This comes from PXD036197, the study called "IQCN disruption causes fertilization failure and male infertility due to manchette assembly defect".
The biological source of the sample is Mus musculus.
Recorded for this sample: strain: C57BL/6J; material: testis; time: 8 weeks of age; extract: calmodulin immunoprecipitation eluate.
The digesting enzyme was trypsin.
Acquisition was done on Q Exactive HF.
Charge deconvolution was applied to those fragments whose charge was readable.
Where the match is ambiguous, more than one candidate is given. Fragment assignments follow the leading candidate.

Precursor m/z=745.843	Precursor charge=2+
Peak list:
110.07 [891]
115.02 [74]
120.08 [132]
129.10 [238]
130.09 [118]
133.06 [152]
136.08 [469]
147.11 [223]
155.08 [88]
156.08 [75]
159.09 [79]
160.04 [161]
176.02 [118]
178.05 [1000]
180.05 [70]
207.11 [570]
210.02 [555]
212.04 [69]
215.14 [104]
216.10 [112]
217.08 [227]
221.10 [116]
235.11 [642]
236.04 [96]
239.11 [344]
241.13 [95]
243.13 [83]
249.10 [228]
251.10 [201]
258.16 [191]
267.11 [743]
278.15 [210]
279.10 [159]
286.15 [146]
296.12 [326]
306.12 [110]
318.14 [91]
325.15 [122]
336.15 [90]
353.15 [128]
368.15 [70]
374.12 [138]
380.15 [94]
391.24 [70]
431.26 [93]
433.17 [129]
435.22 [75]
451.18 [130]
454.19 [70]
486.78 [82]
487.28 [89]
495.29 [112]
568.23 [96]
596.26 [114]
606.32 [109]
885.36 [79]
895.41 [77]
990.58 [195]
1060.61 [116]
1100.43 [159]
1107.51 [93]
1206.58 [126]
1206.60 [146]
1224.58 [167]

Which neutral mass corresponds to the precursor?
The calculation (m/z − 1.00728) × 2 returns 1489.671 Da.

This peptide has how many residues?
Length: 13 residues.

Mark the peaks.
147.11 -> y1 +K | 278.15 -> y2 +M | 391.24 -> y3 +I | 606.32 -> y5 +SQ | 895.41 -> y8 +SSD | 1224.58 -> y11 +TLD | 267.11 -> b2 +HE | 368.15 -> b3 +T | 596.26 -> b5 +LD | 885.36 -> b8 +SSD | 1100.43 -> b10 +SQ | 129.10 -> y1-H2O | 130.09 -> y1-NH3 | 1206.58 -> y11-H2O | 249.10 -> b2-H2O | 239.11 -> a2 | 110.07 -> immonium H

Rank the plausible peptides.
HETLDSSDSQIMK (99%)

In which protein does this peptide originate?
Serine protease inhibitor Kazal-type 2 (Spink2, Q8BMY7), residues 17 to 29.